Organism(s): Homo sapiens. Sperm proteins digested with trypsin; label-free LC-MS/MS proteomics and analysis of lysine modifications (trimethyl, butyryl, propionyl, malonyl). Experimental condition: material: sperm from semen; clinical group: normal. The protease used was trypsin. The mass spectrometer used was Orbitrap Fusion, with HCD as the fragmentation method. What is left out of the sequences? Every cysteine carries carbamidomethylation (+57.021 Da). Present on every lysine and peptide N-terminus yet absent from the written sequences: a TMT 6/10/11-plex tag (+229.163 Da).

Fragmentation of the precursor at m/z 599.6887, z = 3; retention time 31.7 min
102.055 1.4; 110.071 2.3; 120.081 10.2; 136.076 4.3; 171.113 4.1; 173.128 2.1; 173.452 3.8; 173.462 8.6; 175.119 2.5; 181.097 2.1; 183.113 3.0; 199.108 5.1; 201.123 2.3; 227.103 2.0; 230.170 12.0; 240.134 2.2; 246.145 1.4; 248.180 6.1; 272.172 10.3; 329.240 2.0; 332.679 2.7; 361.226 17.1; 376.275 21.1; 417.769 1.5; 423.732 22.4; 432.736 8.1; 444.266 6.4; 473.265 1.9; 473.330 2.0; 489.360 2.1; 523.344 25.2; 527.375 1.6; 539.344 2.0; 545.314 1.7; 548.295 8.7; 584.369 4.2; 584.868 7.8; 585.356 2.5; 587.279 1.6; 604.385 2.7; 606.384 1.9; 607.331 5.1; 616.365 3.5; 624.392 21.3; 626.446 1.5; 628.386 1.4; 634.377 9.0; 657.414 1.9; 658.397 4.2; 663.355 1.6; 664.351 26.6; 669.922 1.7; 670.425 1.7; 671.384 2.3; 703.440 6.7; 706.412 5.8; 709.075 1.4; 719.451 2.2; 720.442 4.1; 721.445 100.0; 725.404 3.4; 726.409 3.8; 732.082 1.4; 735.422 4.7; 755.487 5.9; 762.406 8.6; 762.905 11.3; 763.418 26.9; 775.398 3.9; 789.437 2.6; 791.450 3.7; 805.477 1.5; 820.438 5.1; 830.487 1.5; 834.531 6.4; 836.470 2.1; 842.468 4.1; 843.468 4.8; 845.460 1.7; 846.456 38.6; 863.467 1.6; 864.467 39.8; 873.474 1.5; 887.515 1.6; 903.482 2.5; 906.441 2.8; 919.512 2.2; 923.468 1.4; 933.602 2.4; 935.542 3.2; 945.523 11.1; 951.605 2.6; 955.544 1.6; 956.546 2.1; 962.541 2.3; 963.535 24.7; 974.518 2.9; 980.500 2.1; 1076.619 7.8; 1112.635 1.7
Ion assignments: Imm-F (120.081) | Imm-Y (136.076) | internal PT-CO (171.113) | internal VT-CO (173.128) | internal PT-H2O (181.097) | internal VT-H2O (183.113) | internal PT (199.108) | internal VT (201.123) | whole tag (230.170) | b1 (329.240) | y4 2+ (361.226) | y1 (376.275) | y5 2+ (417.769) | b2 (444.266) | y2 (523.344) | y3-H2O (606.384) | b3 (607.331) | y3 (624.392) | b4 (664.351) | y4-H2O (703.440) | y4 (721.445) | y11-NH3 2+ (726.409) | a5 (735.422) | b5 (763.418) | y5 (834.531) | a6 (836.470) | b6-H2O (846.456) | b6 (864.467) | y6 (933.602) | a7 (935.542) | b7-H2O (945.523) | b7 (963.535) | b8 (1076.619)
Peptide candidates:
- VN(+0.98)YGVTVLPTFK (confidence 99%)
Chemical formula: C80[13C]8H139N15[15N]2O22
Theoretical neutral mass: 1796.0490 Da
Error: -2.6 ppm
Explained intensity: 65%
Protein's organism: Escherichia coli